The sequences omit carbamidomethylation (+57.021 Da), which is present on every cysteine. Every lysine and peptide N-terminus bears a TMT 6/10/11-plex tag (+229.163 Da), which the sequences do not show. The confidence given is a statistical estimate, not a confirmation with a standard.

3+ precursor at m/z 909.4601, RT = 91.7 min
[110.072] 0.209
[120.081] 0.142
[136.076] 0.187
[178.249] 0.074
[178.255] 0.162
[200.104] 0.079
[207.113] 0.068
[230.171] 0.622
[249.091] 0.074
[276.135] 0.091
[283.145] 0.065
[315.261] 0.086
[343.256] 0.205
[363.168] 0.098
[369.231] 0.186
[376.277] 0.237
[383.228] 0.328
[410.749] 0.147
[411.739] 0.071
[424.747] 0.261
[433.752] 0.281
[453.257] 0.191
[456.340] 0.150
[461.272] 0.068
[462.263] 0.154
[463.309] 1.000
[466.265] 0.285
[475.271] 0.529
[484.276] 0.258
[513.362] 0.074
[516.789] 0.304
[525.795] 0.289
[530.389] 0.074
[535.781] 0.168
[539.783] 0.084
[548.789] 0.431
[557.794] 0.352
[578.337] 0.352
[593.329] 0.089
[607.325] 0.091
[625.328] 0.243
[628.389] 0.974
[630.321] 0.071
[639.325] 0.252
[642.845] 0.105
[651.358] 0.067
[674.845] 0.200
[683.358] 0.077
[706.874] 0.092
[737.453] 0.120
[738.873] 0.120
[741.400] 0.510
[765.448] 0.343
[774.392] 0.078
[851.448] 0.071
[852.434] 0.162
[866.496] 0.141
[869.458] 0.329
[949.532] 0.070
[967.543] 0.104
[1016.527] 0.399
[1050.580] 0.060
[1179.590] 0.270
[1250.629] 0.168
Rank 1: IIGDHTTM(+15.99)YAQAYFQYDSK
Reliability: 0.99
Mods: oxidation on M8
Chemical formula: C118[13C]8H186N26[15N]2O37S
Calculated monoisotopic mass: 2725.3463 Da
Backbone bonds with an ion: 18 of 18
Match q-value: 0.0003
Taxon: Desulfitobacterium hafniense
Peaks accounted for: imm H at 110.072 | imm F at 120.081 | imm Y at 136.076 | int AQ at 200.104 | intact tag at 230.171 | int TM(+15.99) at 249.091 | int FQ at 276.135 | a1 at 315.261 | b1 at 343.256 | int YAQ at 363.168 | y1 at 376.277 | b5++ at 383.228 | b6-H2O++ at 424.747 | b6++ at 433.752 | b2 at 456.340 | y2 at 463.309 | b7-H2O++ at 475.271 | b7++ at 484.276 | b3 at 513.362 | b8-H2O++ at 548.789 | b8++ at 557.794 | y3 at 578.337 | b4 at 628.389 | b9-H2O++ at 630.321 | b9++ at 639.325 | b10++ at 674.845 | a5 at 737.453 | b11++ at 738.873 | y4 at 741.400 | b5 at 765.448 | b12++ at 774.392 | y5-H2O at 851.448 | y5-NH3 at 852.434 | b6 at 866.496 | y5 at 869.458 | b7-H2O at 949.532 | b7 at 967.543 | y6 at 1016.527 | b8-CH4SO at 1050.580 | y7 at 1179.590 | y8 at 1250.629

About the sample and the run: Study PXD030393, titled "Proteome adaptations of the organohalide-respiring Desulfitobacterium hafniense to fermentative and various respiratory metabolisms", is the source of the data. The sample was obtained from Desulfitobacterium hafniense DCB-2. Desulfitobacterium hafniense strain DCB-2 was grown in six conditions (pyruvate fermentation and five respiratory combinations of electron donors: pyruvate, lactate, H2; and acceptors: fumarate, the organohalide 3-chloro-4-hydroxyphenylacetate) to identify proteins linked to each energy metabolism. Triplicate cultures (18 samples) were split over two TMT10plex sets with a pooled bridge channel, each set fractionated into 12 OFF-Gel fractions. Peptides were generated by digestion with trypsin. Fragment spectra were generated by HCD and measured on Orbitrap Fusion Lumos.